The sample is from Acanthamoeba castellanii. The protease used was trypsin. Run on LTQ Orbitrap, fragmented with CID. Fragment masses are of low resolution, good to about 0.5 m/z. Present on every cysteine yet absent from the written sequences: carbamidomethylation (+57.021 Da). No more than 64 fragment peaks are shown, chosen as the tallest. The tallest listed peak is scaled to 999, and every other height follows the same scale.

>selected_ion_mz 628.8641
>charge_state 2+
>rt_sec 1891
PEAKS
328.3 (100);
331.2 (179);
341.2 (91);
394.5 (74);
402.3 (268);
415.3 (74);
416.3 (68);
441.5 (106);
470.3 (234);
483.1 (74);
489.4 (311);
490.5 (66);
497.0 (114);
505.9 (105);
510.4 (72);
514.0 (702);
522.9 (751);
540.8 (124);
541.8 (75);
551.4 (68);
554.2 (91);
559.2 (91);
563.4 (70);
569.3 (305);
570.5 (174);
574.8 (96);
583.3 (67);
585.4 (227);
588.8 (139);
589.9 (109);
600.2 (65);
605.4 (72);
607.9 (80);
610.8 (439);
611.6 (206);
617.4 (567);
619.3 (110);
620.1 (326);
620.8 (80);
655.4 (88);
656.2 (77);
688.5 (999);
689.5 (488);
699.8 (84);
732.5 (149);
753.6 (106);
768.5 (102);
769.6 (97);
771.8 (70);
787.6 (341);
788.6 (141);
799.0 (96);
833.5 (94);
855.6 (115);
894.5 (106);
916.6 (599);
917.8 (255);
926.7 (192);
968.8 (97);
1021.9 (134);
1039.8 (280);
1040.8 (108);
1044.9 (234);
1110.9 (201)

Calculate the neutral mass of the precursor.
Neutral mass: 1255.714 Da; formula: (m/z − 1.00728) × 2.

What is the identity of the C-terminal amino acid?
K = lysine.

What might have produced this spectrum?
1) VLQEVAQSAIAK, probability 99%

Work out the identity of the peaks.
m/z 331.2: y3 +IAK
m/z 402.3: y4 +A
m/z 489.4: y5 +S
m/z 617.4: y6 +Q
m/z 688.5: y7 +A
m/z 787.6: y8 +V
m/z 394.5: y8 2+
m/z 916.6: y9 +E
m/z 1044.9: y10 +Q
m/z 522.9: y10 2+
m/z 341.2: b3 +VLQ
m/z 470.3: b4 +E
m/z 569.3: b5 +V
m/z 768.5: b7 +AQ
m/z 855.6: b8 +S
m/z 926.7: b9 +A
m/z 1039.8: b10 +I
m/z 1110.9: b11 +A
m/z 551.4: b5-H2O
m/z 620.1: p-H2O 2+
m/z 490.5: y5 iso1
m/z 689.5: y7 iso1
m/z 788.6: y8 iso1
m/z 917.8: y9 iso1
m/z 1040.8: b10 iso1

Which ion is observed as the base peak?
mz=688.5; ion=y7; description=the last 7 residues (AQSAIAK), charge 1+

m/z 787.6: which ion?
m/z 787.6 = y8; the last 8 residues (VAQSAIAK), charge 1+.